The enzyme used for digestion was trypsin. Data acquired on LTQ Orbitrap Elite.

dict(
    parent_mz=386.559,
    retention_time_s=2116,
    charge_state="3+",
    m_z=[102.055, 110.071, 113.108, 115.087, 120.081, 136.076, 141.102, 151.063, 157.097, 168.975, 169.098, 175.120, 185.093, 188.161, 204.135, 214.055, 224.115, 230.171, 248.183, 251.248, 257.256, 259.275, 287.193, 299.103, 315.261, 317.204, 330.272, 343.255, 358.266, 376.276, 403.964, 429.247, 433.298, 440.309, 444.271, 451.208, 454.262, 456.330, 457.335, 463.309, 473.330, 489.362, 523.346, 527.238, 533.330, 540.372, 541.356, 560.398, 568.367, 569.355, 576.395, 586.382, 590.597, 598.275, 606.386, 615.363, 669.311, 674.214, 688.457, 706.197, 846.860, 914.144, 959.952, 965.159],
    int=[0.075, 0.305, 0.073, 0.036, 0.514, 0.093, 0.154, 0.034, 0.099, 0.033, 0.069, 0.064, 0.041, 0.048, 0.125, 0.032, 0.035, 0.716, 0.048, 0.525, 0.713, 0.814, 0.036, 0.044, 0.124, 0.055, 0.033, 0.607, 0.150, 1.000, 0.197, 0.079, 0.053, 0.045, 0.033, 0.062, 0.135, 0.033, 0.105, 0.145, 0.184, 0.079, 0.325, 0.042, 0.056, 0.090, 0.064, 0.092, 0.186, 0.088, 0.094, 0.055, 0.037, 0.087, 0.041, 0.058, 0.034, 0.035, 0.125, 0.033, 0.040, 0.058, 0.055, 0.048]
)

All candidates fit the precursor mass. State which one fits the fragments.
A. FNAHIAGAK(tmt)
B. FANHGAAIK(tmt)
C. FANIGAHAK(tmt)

It is B, FANHGAAIK(tmt). Per candidate, the matched b and y ions number 2 for A, 7 for B and 1 for C.

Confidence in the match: 99%
Interpreted peaks:
y1	376.28
intact tag	230.17
immonium F	120.08
immonium H	110.07
y1-H2O	358.27
y5	688.46
y3	560.40
b6	598.28
y2	489.36
b5	527.24
b7	669.31